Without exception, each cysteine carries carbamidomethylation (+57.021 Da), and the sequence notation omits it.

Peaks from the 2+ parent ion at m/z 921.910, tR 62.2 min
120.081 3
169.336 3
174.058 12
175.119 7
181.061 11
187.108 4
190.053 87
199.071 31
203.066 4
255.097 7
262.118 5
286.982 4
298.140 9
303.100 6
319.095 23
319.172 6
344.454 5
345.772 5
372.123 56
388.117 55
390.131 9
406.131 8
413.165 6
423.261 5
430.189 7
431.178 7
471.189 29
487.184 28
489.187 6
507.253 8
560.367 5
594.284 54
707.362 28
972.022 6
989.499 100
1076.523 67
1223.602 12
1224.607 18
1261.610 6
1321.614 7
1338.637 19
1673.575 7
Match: (+43.01)-M(+15.99)ESVNFSPANLSSTGSR
Est. probability: 0.90
Modifications: carbamylation on the N-terminus and oxidation on M1 | Calculated mass: 1841.8214 Da | Cleavages seen: 8 of 16 | Source protein: HAUS augmin-like complex subunit 1 (HAUS1, Q96CS2) | Location: 77-93 | Taxon: Homo sapiens | Precursor neutral mass: 1841.805 Da | Stretches of unproven order: M1-N5, P8-N10, S13-T14, G15-S16
Peak assignments:
120.081 3 immonium F
169.336 3 n/a
174.058 12 n/a
175.119 7 y1
181.061 11 n/a
187.108 4 n/a
190.053 87 n/a
199.071 31 n/a
203.066 4 n/a
255.097 7 n/a
262.118 5 n/a
286.982 4 n/a
298.140 9 n/a
303.100 6 n/a
319.095 23 n/a
319.172 6 y3
344.454 5 n/a
345.772 5 n/a
372.123 56 n/a
388.117 55 n/a
390.131 9 n/a
406.131 8 n/a
413.165 6 n/a
423.261 5 n/a
430.189 7 n/a
431.178 7 n/a
471.189 29 n/a
487.184 28 n/a
489.187 6 n/a
507.253 8 y5
560.367 5 n/a
594.284 54 y6
707.362 28 y7
972.022 6 n/a
989.499 100 y10
1076.523 67 y11
1223.602 12 y12
1224.607 18 n/a
1261.610 6 n/a
1321.614 7 n/a
1338.637 19 n/a
1673.575 7 n/a

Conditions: Sample species: Homo sapiens. Ions fragmented via HCD.